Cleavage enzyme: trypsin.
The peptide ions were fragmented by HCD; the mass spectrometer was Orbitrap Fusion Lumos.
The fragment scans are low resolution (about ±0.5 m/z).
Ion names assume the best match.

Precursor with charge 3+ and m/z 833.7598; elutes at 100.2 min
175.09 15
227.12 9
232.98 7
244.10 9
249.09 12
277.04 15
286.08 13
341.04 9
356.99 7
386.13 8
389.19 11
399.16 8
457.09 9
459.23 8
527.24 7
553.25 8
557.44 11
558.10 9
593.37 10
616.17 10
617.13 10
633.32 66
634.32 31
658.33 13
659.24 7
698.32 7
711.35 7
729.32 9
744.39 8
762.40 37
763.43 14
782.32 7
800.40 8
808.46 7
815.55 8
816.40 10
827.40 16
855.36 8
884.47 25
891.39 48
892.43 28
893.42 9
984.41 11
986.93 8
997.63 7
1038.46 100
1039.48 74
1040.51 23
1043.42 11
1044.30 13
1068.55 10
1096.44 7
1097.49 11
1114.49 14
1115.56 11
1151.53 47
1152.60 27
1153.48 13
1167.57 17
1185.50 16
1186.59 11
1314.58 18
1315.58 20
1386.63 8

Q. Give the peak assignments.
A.
175.09 → y1
389.19 → y3
633.32 → y5
762.40 → y6
891.39 → y7
1038.46 → y8
1151.53 → y9
1314.58 → y10
286.08 → b3
658.33 → b7
729.32 → b8
800.40 → b9
1043.42 → b12
1114.49 → b13
558.10 → b13 2+
1185.50 → b14
593.37 → b14 2+
744.39 → y6-H2O
997.63 → y19-H2O 2+
399.16 → b4-H2O
527.24 → b6-H2O
711.35 → b8-H2O
782.32 → b9-H2O
1096.44 → b13-H2O
1097.49 → b22-H2O 2+
634.32 → y5 isotope
659.24 → b7 isotope
763.43 → y6 isotope
892.43 → y7 isotope
1039.48 → y8 isotope
1115.56 → b13 isotope
1152.60 → y9 isotope
1186.59 → b14 isotope

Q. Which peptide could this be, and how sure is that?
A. LATMAGLAAGADAAYIFEEPFTIR, probability 99%